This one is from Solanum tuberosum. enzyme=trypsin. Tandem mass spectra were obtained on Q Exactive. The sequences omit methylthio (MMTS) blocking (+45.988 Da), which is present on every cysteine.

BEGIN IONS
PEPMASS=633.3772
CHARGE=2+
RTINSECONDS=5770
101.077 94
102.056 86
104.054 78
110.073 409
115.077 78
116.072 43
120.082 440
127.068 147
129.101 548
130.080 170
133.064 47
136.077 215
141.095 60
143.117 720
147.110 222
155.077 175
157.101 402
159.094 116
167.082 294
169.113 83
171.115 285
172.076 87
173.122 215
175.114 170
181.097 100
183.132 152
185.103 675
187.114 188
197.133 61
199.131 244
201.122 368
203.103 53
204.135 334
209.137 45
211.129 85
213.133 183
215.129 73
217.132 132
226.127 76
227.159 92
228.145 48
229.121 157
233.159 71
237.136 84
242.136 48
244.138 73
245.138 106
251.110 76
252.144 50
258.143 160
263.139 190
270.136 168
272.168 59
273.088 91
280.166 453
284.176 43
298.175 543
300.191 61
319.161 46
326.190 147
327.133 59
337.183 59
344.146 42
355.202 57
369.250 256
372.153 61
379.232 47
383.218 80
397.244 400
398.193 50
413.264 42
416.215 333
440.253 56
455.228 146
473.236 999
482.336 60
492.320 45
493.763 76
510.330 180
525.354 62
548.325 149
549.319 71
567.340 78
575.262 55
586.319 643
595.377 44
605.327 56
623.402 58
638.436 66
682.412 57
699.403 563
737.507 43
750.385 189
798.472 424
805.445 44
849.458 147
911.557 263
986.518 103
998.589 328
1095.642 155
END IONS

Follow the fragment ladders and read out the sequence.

The precursor ion at m/z 633.3772 carries charge 2+, so its neutral mass is 1264.740 Da.

Reading from the C-terminal end, the y series starts at water plus a proton (19.018):
y2 204.135: +185.117 = tentatively G + K, order unknown
y3 319.161: +115.026 = D
y4 416.215: +97.054 = P
y5 473.236: +57.021 = G
y6 586.319: +113.083 = L/I
y7 699.403: +113.084 = L/I
y8 798.472: +99.069 = V
y9 911.557: +113.085 = L/I
y10 998.589: +87.032 = S
y11 1095.642: +97.053 = P
From the final y ion to the whole peptide (MH+): 170.11 = tentatively A + V, or G + L/I, order unknown

b-ion ladder, read starting at the N-terminus, from a single proton (1.007):
b2 171.115: +170.108 = tentatively A + V, or G + L/I, order unknown
b4 355.202: +184.087 = tentatively P + S, order unknown

What the steps support is [170.108]PSLVLLGPD[185.117]; they leave the rest open. Read L as L or I.

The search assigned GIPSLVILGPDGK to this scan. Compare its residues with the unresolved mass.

170.108 = GI (calculated 170.106)
185.117 = GK (calculated 185.116)
The whole peptide comes to 1264.739 Da, against 1264.740 measured.

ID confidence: 0.99
Peak labels: 129.101 = y1-H2O; 143.117 = a2; 171.115 = b2; 204.135 = y2; 280.166 = int IPS-H2O; 298.175 = int IPS; 300.191 = int SLV; 319.161 = y3; 327.133 = int GPDG; 355.202 = b4; 397.244 = int PSLV; 416.215 = y4; 455.228 = y5-H2O; 473.236 = y5; 510.330 = int PSLVI; 548.325 = y11++; 586.319 = y6; 699.403 = y7; 798.472 = y8; 911.557 = y9; 998.589 = y10; 1095.642 = y11